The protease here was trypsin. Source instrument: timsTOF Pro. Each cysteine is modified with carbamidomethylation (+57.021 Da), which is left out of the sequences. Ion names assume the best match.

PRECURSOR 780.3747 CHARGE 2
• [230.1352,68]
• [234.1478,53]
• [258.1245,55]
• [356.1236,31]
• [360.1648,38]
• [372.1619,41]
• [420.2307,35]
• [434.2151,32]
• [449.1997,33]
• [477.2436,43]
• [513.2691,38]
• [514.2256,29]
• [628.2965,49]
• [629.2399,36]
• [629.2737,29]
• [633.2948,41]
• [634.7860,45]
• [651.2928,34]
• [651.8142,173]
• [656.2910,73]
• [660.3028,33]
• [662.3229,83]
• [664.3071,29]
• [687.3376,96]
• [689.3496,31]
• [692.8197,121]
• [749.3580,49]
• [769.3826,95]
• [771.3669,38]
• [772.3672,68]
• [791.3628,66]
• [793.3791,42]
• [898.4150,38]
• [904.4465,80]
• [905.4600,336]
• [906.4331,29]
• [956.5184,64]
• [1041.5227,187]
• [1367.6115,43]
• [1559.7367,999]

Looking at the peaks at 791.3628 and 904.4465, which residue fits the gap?
With a residue mass of 113.0841, leucine or isoleucine (L/I) matches the gap of 113.0837.

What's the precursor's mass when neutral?
Neutral mass: 1558.735 Da; formula: (m/z − 1.00728) × 2.

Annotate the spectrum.
y2 +SK (234.1478); y3 +W (420.2307); y4 +G (477.2436); y6 +NA (662.3229); y7 +E (791.3628); y8 +L (904.4465); y9 +H (1041.5227); y11++ +NF (651.8142); y12++ +A (687.3376); b2 +WA (258.1245); b3 +N (372.1619); b5 +FH (656.2910); b6 +L (769.3826); b7 +E (898.4150); a5 (628.2965); prec-H2O++ (771.3669); prec (1559.7367)

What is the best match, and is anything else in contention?
WANFHLENAGWSK (99%)

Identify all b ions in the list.
b2, b3, b5, b6 and b7.

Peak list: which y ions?
y2, y3, y4, y6, y7, y8, y9, y11 and y12.